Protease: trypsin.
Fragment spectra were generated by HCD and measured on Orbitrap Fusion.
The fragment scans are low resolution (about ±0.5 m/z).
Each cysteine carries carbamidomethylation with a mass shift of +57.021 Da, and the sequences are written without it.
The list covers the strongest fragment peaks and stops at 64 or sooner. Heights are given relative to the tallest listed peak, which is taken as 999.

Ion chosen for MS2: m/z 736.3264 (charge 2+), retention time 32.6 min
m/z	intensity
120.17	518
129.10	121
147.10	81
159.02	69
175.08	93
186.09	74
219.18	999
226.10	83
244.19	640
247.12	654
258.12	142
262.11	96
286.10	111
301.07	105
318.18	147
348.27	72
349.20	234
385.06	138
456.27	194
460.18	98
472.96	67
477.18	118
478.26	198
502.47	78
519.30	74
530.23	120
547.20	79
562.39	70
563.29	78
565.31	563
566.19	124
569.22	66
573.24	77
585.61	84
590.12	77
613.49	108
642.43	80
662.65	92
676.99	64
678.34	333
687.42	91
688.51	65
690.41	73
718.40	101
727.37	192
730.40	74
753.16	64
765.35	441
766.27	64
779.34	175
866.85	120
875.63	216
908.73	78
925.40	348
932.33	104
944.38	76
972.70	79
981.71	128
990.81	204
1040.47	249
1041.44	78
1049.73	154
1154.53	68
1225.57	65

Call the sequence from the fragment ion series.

The neutral mass is 1470.638 Da for the 2+ precursor at m/z 736.3264.

Beginning at water plus a proton (19.018), read the y ions from the C-terminus:
y1 175.08: +156.06 = R
y2 262.11: +87.03 = S
y3 349.20: +87.09 = S
y4 478.26: +129.06 = E
y5 565.31: +87.05 = S
y6 678.34: +113.03 = L/I
y7 765.35: +87.01 = S
y8 925.40: +160.05 = C(+57.02)
y9 1040.47: +115.07 = D
y10 1154.53: +114.06 = N
y11 1225.57: +71.04 = A
Going from the last y ion to the whole peptide (MH+): 246.08 = tentatively D + M, or F + V, or M(+15.99) + V, order unknown

b fragments, read from the N-terminus, starting with one proton (1.007):
b2 247.12: +246.11 = tentatively D + M, or F + V, or M(+15.99) + V, order unknown
b3 318.18: +71.06 = A

Result: <246.11>ANDCSLSESSR, incomplete where a mass is shown. L = Leu or Ile.

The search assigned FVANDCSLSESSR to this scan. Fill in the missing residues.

Gap 246.11 -> FV (246.137)
Calculated mass 1470.641 Da; observed 1470.638 Da.

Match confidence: firm
Marked peaks:
ion	m/z
y1	175.08
a2	219.18
y2-H2O	244.19
b2	247.12
y2	262.11
b3	318.18
y3	349.20
y4-H2O	460.18
y4	478.26
a5	519.30
b5-NH3	530.23
y5	565.31
y5 13C	566.19
y11++	613.49
y6	678.34
precursor-H2O++	727.37
y7	765.35
y8	925.40
y9	1040.47
y9 13C	1041.44
y10	1154.53
y11	1225.57